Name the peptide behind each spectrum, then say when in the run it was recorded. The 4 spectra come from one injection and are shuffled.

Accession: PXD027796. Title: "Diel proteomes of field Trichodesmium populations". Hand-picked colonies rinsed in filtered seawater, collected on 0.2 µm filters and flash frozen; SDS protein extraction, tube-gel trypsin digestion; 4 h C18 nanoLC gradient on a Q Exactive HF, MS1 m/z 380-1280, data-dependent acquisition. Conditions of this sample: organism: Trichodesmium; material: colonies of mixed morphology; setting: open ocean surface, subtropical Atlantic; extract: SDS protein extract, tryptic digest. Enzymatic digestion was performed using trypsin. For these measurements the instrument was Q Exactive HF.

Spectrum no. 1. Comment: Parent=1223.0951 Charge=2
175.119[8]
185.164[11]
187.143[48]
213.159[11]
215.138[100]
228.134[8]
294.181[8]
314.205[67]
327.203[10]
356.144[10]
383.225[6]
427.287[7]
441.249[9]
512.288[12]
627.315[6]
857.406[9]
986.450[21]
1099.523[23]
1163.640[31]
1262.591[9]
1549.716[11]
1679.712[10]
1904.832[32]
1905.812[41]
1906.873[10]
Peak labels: 294.181 = y2, 441.249 = y3, 512.288 = y4, 627.315 = y5, 857.406 = y7, 986.450 = y8, 1099.523 = y9, 1262.591 = y10, 1549.716 = y13, 1904.832 = y16, 215.138 = b2, 314.205 = b3, 427.287 = b4, 187.143 = a2, 185.164 = int IV-CO, 213.159 = int IV, 228.134 = int IN, 327.203 = int VIN, 356.144 = int PEE
Assignment: TIVINPEETDAYLEETDAFFK
Reliability: 90%
Recorded at 196.9 min

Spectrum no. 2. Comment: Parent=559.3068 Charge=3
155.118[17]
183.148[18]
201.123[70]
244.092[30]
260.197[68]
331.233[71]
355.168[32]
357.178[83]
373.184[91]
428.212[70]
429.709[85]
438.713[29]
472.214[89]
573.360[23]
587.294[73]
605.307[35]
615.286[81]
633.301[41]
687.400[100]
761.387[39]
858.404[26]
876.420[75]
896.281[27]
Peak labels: 260.197 = y2, 331.233 = y3, 573.360 = y5, 687.400 = y6, 373.184 = b3, 633.301 = b5, 761.387 = b6, 876.420 = b7, 438.713 = b7(2+), 355.168 = b3-H2O, 615.286 = b5-H2O, 858.404 = b7-H2O, 429.709 = b7-H2O(2+), 605.307 = a5, 244.092 = int NE, 357.178 = int INE, 428.212 = int NELA
Assignment: ESRPYKDINELAIK
Reliability: 99%
Recorded at 88.7 min

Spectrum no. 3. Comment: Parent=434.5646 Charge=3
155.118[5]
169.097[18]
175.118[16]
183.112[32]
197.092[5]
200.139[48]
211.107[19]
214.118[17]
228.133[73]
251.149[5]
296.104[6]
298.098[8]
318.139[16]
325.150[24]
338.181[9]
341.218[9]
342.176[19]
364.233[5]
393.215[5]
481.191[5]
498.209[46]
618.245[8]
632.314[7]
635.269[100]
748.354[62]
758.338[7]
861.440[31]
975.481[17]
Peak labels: 175.118 = y1, 338.181 = y2, 498.209 = y3, 635.269 = y4, 318.139 = y4(2+), 748.354 = y5, 861.440 = y6, 975.481 = y7, 214.118 = b2, 618.245 = y4-NH3, 197.092 = b2-NH3, 200.139 = int NL-CO, 228.133 = int NL, 251.149 = int IH, 298.098 = int HC(cam), 341.218 = int LNL, 342.176 = int NLN, 364.233 = int LIH
Assignment: VNLNLIHC(cam)YR
Reliability: 99%
Recorded at 107.2 min

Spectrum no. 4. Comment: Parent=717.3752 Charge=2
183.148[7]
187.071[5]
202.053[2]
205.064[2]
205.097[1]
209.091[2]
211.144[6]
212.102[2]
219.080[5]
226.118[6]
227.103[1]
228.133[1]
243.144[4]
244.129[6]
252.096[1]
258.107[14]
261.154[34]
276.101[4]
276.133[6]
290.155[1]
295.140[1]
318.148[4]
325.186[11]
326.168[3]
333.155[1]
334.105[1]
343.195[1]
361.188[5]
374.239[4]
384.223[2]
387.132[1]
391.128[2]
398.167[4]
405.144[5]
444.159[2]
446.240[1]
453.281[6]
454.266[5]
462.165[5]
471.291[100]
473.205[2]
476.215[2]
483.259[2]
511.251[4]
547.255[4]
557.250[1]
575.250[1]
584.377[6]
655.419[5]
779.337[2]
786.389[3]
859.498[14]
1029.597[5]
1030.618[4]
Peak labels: 261.154 = y2, 374.239 = y3, 471.291 = y4, 584.377 = y5, 655.419 = y6, 859.498 = y8, 1029.597 = y10, 187.071 = b2, 258.107 = b3, 405.144 = b4, 462.165 = b5, 575.250 = b6, 779.337 = b8, 243.144 = y2-H2O, 244.129 = y2-NH3, 453.281 = y4-H2O, 454.266 = y4-NH3, 387.132 = b4-H2O, 398.167 = b5-CH4SO, 444.159 = b5-H2O, 511.251 = b6-CH4SO, 547.255 = a6, 183.148 = int IP-CO, 205.064 = int M(ox)G, 205.097 = int GF, 211.144 = int IP, 219.080 = int AM(ox), 228.133 = int IN, 276.101 = int AM(ox)G, 276.133 = int GFA, 318.148 = int M(ox)GI, 325.186 = int PIN, 334.105 = int DAM(ox), 391.128 = int DAM(ox)G
Assignment: ADAM(ox)GIGFAIPINK
Reliability: 99%
Recorded at 141.4 min